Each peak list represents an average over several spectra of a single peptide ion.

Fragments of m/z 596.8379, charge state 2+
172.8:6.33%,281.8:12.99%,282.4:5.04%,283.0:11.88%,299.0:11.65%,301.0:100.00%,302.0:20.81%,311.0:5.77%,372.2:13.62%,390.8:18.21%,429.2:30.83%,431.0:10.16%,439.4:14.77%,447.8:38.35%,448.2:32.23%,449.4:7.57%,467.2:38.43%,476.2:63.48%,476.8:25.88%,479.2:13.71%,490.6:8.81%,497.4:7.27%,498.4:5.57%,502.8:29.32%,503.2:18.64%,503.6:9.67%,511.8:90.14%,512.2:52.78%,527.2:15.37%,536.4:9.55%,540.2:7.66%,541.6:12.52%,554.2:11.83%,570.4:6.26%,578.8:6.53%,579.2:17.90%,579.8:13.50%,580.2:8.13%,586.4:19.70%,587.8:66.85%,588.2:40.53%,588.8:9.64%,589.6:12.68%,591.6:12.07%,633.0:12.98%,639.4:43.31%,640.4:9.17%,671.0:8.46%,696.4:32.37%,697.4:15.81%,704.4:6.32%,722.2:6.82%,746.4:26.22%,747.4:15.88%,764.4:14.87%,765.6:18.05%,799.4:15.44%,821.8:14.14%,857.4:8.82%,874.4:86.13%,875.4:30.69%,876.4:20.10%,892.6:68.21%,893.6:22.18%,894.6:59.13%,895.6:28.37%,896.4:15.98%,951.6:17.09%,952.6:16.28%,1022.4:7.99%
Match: GLAGPTGPLGAPGK
Probability correct: 0.99
Mods: none | Molecular formula: C53H89N15O16 | Monoisotopic mass: 1191.6612 Da | Backbone bonds with an ion: 8 of 13 | Order not fixed by the main ion series: G1-L2, P5-T6, P8-L9, P12-K14
Ion assignments: y3 301.0, y4 372.2, y5 429.2, y7 639.4, y8 696.4, y10 894.6, y10²⁺ 447.8, y11 951.6, y11²⁺ 476.2, y12 1022.4, y12²⁺ 511.8, b4 299.0, b6 497.4, b7 554.2, b9 764.4, b11 892.6, b6-H2O 479.2, b7-H2O 536.4, b9-H2O 746.4, b11-H2O 874.4, p-H2O²⁺ 587.8, y7 M+1 640.4, y8 M+1 697.4, b9-H2O M+1 747.4, b11-H2O M+1 875.4, b11 M+1 893.6, y10 M+1 895.6

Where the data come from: Biological source: Danio rerio. The spectra were recorded with CID fragmentation. Low-resolution MS/MS; allow 0.5 m/z on fragment masses.